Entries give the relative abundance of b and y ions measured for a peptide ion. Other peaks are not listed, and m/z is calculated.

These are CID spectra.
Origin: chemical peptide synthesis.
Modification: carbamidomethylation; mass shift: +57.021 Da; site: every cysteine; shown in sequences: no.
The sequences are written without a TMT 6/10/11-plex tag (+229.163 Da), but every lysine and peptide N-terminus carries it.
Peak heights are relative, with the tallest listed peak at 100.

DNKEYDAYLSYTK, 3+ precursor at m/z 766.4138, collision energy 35
1) [345.1971]=5 [b1]
2) [376.2757]=14 [y1]
3) [408.7526]=3 [b3++]
4) [459.2401]=3 [b2]
5) [473.2739]=7 [b4++]
6) [477.3234]=14 [y2]
7) [554.8056]=1 [b5++]
8) [595.3187]=2 [y8++]
9) [612.3190]=100 [b6++]
10) [640.3867]=10 [y3]
11) [647.8376]=25 [b7++]
12) [676.8504]=1 [y9++]
13) [727.4188]=34 [y4]
14) [729.3693]=55 [b8++]
15) [741.3717]=2 [y10++]
16) [785.9113]=31 [b9++]
17) [829.4273]=19 [b10++]
18) [840.5028]=15 [y5]
19) [910.9590]=6 [b11++]
20) [920.0007]=3 [y11++]
21) [945.5406]=1 [b4]
22) [961.4828]=8 [b12++]
23) [977.0221]=8 [y12++]
24) [1003.5662]=5 [y6]
25) [1074.6033]=25 [y7]
26) [1189.6302]=4 [y8]
27) [1223.6309]=1 [b6]
28) [1294.6680]=1 [b7]
29) [1352.6936]=1 [y9]

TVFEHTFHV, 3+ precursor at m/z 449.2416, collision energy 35
1) [255.1452]=7 [y2]
2) [320.6637]=27 [y5++]
3) [331.2179]=1 [b1]
4) [385.1850]=4 [y6++]
5) [402.2136]=9 [y3]
6) [422.2318]=32 [b5++]
7) [430.2863]=22 [b2]
8) [458.7192]=2 [y7++]
9) [472.7556]=22 [b6++]
10) [503.2613]=25 [y4]
11) [546.2898]=22 [b7++]
12) [577.3547]=20 [b3]
13) [614.8193]=100 [b8++]
14) [640.3202]=16 [y5]
15) [706.3973]=33 [b4]
16) [769.3628]=3 [y6]
17) [944.5039]=2 [b6]
18) [1091.5723]=3 [b7]

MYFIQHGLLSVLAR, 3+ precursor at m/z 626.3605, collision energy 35
1) [246.1561]=2 [y2]
2) [359.2401]=4 [y3]
3) [361.2107]=3 [b1]
4) [458.3085]=8 [y4]
5) [483.2982]=31 [y9++]
6) [524.2740]=11 [b2]
7) [525.2756]=40 [b6++]
8) [545.3406]=53 [y5]
9) [547.3275]=3 [y10++]
10) [553.7864]=60 [b7++]
11) [603.8695]=2 [y11++]
12) [610.3284]=46 [b8++]
13) [658.4246]=56 [y6]
14) [666.8704]=29 [b9++]
15) [671.3424]=48 [b3]
16) [677.4037]=2 [y12++]
17) [710.3864]=7 [b10++]
18) [758.9354]=1 [y13++]
19) [759.9207]=4 [b11++]
20) [771.5087]=33 [y7]
21) [784.4265]=36 [b4]
22) [816.4627]=10 [b12++]
23) [828.5302]=100 [y8]
24) [851.9813]=4 [b13++]
25) [912.4851]=79 [b5]
26) [965.5891]=33 [y9]
27) [1049.5439]=1 [b6]
28) [1093.6477]=4 [y10]

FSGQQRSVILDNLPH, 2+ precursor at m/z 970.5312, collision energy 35
1) [377.2386]=2 [b1]
2) [464.2707]=2 [b2]
3) [480.2565]=8 [y4]
4) [560.3090]=3 [b8++]
5) [595.2834]=3 [y5]
6) [616.8511]=5 [b9++]
7) [649.3507]=2 [b4]
8) [673.3931]=6 [b10++]
9) [708.3675]=5 [y6]
10) [730.9066]=45 [b11++]
11) [777.4092]=9 [b5]
12) [782.4155]=1 [y14++]
13) [787.9280]=64 [b12++]
14) [821.4516]=7 [y7]
15) [844.4701]=100 [b13++]
16) [892.9965]=19 [b14++]
17) [920.5200]=2 [y8]
18) [933.5104]=3 [b6]
19) [1007.5520]=1 [y9]
20) [1020.5424]=2 [b7]
21) [1119.6108]=6 [b8]
22) [1163.6531]=2 [y10]
23) [1232.6949]=13 [b9]
24) [1345.7789]=10 [b10]
25) [1460.8059]=38 [b11]
26) [1476.7917]=1 [y13]
27) [1563.8237]=3 [y14]
28) [1574.8489]=8 [b12]
29) [1687.9329]=37 [b13]
30) [1784.9856]=2 [b14]

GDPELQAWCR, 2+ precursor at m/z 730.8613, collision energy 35
1) [287.1917]=4 [b1]
2) [402.2186]=61 [b2]
3) [521.2289]=2 [y3]
4) [592.2661]=2 [y4]
5) [628.3140]=8 [b4]
6) [720.3246]=2 [y5]
7) [741.3980]=2 [b5]
8) [833.4087]=10 [y6]
9) [869.4566]=6 [b6]
10) [940.4937]=7 [b7]
11) [1059.5040]=100 [y8]
12) [1126.5730]=4 [b8]
13) [1174.5310]=1 [y9]
14) [1286.6036]=3 [b9]

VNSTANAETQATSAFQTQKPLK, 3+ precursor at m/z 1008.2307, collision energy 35
1) [329.2386]=6 [b1]
2) [376.2757]=29 [y1]
3) [443.2816]=7 [b2]
4) [472.3389]=6 [y4++]
5) [489.3598]=8 [y2]
6) [530.3136]=10 [b3]
7) [536.3682]=2 [y5++]
8) [586.4125]=71 [y3]
9) [586.8920]=16 [y6++]
10) [631.3613]=16 [b4]
11) [650.9213]=12 [y7++]
12) [702.3984]=23 [b5]
13) [724.4555]=13 [y8++]
14) [759.9741]=7 [y9++]
15) [803.4901]=16 [y10++]
16) [816.4413]=17 [b6]
17) [854.0139]=18 [y11++]
18) [887.4784]=16 [b7]
19) [889.5325]=13 [y12++]
20) [943.6705]=50 [y4]
21) [953.5618]=24 [y13++]
22) [1016.5210]=20 [b8]
23) [1068.6069]=20 [y15++]
24) [1071.7290]=8 [y5]
25) [1104.1255]=11 [y16++]
26) [1117.5687]=23 [b9]
27) [1161.1469]=14 [y17++]
28) [1172.7767]=31 [y6]
29) [1196.6654]=27 [y18++]
30) [1219.1398]=100 [b19++]
31) [1245.6273]=11 [b10]
32) [1247.1893]=4 [y19++]
33) [1267.6661]=2 [b20++]
34) [1290.7053]=8 [y20++]
35) [1300.8353]=14 [y7]
36) [1316.6644]=9 [b11]
37) [1324.2083]=16 [b21++]
38) [1347.7268]=20 [y21++]
39) [1417.7120]=18 [b12]
40) [1447.9037]=9 [y8]
41) [1504.7441]=2 [b13]
42) [1518.9408]=6 [y9]
43) [1575.7812]=8 [b14]
44) [1605.9729]=6 [y10]
45) [1707.0205]=7 [y11]
46) [1722.8496]=6 [b15]
47) [1778.0576]=3 [y12]
48) [1850.9082]=1 [b16]
49) [1951.9558]=2 [b17]

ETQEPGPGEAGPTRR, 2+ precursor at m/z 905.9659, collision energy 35
1) [331.2201]=2 [y2]
2) [359.2128]=4 [b1]
3) [422.2252]=5 [y8++]
4) [460.2605]=3 [b2]
5) [547.7887]=22 [y11++]
6) [586.3420]=2 [y5]
7) [588.3190]=17 [b3]
8) [657.3791]=25 [y6]
9) [676.3393]=4 [y13++]
10) [717.3616]=100 [b4]
11) [726.8631]=89 [y14++]
12) [786.4217]=8 [y7]
13) [814.4144]=3 [b5]
14) [818.9100]=42 [b14++]
15) [843.4431]=20 [y8]
16) [871.4359]=16 [b6]
17) [940.4959]=4 [y9]
18) [997.5174]=2 [y10]
19) [1025.5101]=4 [b8]
20) [1094.5702]=68 [y11]
21) [1154.5527]=34 [b9]
22) [1223.6127]=4 [y12]
23) [1225.5898]=6 [b10]
24) [1282.6113]=4 [b11]
25) [1452.7190]=4 [y14]
26) [1480.7117]=2 [b13]
27) [1636.8129]=40 [b14]

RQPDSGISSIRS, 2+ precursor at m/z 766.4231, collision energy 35
1) [375.2350]=1 [y3]
2) [386.2713]=12 [b1]
3) [435.7352]=1 [b6++]
4) [462.2671]=1 [y4]
5) [492.2772]=1 [b7++]
6) [509.7618]=3 [y10++]
7) [514.3299]=9 [b2]
8) [535.7932]=2 [b8++]
9) [549.2991]=2 [y5]
10) [579.3093]=5 [b9++]
11) [611.3827]=1 [b3]
12) [635.8513]=6 [b10++]
13) [662.3832]=2 [y6]
14) [713.9019]=61 [b11++]
15) [719.4046]=12 [y7]
16) [726.4096]=100 [b4]
17) [806.4366]=99 [y8]
18) [813.4417]=2 [b5]
19) [870.4631]=1 [b6]
20) [921.4636]=2 [y9]
21) [983.5472]=2 [b7]
22) [1018.5164]=15 [y10]
23) [1070.5792]=1 [b8]
24) [1146.5750]=10 [y11]
25) [1157.6112]=1 [b9]
26) [1270.6953]=3 [b10]

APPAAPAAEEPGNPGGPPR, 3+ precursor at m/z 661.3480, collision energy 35
1) [272.1717]=1 [y2]
2) [301.2073]=11 [b1]
3) [347.6852]=1 [y7++]
4) [369.2245]=24 [y3]
5) [376.1959]=10 [y8++]
6) [398.2601]=2 [b2]
7) [424.7223]=33 [y9++]
8) [426.2459]=12 [y4]
9) [483.2674]=3 [y5]
10) [489.2436]=12 [y10++]
11) [495.3128]=4 [b3]
12) [553.7649]=14 [y11++]
13) [566.3500]=12 [b4]
14) [580.3202]=43 [y6]
15) [589.2834]=10 [y12++]
16) [624.8020]=19 [y13++]
17) [637.3871]=61 [b5]
18) [673.3284]=14 [y14++]
19) [694.3631]=15 [y7]
20) [708.8469]=4 [y15++]
21) [734.4398]=5 [b6]
22) [744.3655]=4 [y16++]
23) [751.3846]=5 [y8]
24) [792.8919]=4 [y17++]
25) [805.4769]=11 [b7]
26) [841.4183]=8 [y18++]
27) [848.4373]=100 [y9]
28) [876.5141]=11 [b8]
29) [977.4799]=12 [y10]
30) [1005.5566]=8 [b9]
31) [1106.5225]=4 [y11]
32) [1134.5992]=25 [b10]